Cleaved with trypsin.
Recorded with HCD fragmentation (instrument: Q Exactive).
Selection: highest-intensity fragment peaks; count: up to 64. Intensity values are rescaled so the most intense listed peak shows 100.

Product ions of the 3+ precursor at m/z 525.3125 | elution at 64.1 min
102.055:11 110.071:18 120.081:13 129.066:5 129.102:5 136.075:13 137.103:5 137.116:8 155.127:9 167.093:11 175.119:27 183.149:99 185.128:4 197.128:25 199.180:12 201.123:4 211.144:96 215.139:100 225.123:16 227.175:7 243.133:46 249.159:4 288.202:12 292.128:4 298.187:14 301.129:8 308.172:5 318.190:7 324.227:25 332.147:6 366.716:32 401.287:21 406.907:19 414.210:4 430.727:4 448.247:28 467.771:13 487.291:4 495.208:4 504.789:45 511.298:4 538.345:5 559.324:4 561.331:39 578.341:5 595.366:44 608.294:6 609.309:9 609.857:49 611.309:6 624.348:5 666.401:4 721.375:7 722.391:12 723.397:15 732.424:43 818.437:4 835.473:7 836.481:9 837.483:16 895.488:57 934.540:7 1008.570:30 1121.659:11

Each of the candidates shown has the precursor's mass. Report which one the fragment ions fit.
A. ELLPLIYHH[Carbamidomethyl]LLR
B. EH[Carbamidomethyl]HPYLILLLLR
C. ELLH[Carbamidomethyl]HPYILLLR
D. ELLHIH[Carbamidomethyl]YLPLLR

The peptide is ELLPLIYHH[Carbamidomethyl]LLR (A). Matches among the b and y ions: 16 for A, 3 for B, 6 for C and 6 for D.

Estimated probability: 90%
Ions assigned:
102.06  a1+
110.07  H immonium
136.08  Y immonium
175.12  y1+
183.15  int. LP-CO
199.18  int. LL-CO
211.14  int. LP
215.14  a2+
225.12  b2-H2O+
227.18  int. LL
243.13  b2+
288.20  y2+
298.19  y4++
301.13  int. YH
308.17  int. H[Carbamidomethyl]L
324.23  int. LLP
332.15  int. HH[Carbamidomethyl]
366.72  y5++
401.29  y3+
406.91  y9+++
414.21  int. IYH
448.25  y6++
487.29  int. PLIY
495.21  int. YHH[Carbamidomethyl]
504.79  y7++
561.33  y8++
578.34  y4-NH3+
595.37  y4+
608.29  int. IYHH[Carbamidomethyl]
609.86  y9++
624.35  int. PLIYH
666.40  y10++
732.42  y5+
895.49  y6+
1008.57  y7+
1121.66  y8+